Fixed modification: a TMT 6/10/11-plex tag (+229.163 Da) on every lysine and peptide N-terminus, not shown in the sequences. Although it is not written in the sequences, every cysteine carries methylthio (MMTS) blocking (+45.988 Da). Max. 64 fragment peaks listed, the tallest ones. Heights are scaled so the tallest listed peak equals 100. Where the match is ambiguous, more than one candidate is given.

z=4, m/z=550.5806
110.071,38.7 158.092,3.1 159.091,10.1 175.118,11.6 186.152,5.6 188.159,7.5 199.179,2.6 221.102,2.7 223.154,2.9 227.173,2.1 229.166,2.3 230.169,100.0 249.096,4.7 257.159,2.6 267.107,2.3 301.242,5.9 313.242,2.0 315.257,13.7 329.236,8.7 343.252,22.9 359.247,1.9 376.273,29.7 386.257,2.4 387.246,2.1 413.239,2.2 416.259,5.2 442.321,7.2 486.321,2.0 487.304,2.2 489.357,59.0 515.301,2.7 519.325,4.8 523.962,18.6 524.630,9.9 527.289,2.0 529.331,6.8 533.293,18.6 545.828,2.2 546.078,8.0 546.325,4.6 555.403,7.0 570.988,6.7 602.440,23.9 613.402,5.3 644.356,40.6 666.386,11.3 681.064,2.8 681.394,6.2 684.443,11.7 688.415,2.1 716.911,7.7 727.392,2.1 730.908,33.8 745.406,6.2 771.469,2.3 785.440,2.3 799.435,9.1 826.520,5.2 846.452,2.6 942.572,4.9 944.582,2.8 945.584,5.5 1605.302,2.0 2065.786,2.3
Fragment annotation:
- 376.273: y1
- 489.357: y2
- 602.440: y3
- 613.402: y6 2+
- 519.325: y9 3+
- 343.252: b1
- 529.331: b2
- 644.356: b3
- 745.406: b4
- 846.452: b5
- 666.386: b7 2+
- 730.908: b8 2+
- 799.435: b9 2+
- 533.293: b9 3+
- 570.988: b10 3+
- 359.247: y1-NH3
- 727.392: b4-H2O
- 315.257: a1
- 546.078: precursor-H2O 4+
- 546.325: precursor-NH3 4+
- 199.179: internal LL-CO
- 227.173: internal LL
- 249.096: internal EH-H2O
- 267.107: internal EH
- 486.321: internal QK
- 487.304: internal KE
- 688.415: internal TTQK
- 110.071: imm. H
- 159.091: imm. W
- 230.169: intact tag
Call: IWDTTQKEHLLK (confidence 0.50); or IWDTTQKEHILK (confidence 0.50)
Mass alone cannot separate the I and L versions.
Neutral mass: 2198.293 Da
Looks chimeric with: VLLEAAVR, charge 2, m/z 550.35; its peaks: y1 175.118, y4 416.259, b2 442.321, b3 555.403, b4 684.443, y7 771.469, b6 826.520

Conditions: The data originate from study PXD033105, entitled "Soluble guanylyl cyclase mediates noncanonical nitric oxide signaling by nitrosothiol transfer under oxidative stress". The study's record names Mus musculus and Rattus norvegicus. The protein sample was treated with trypsin for digestion. Spectra from Q Exactive HF.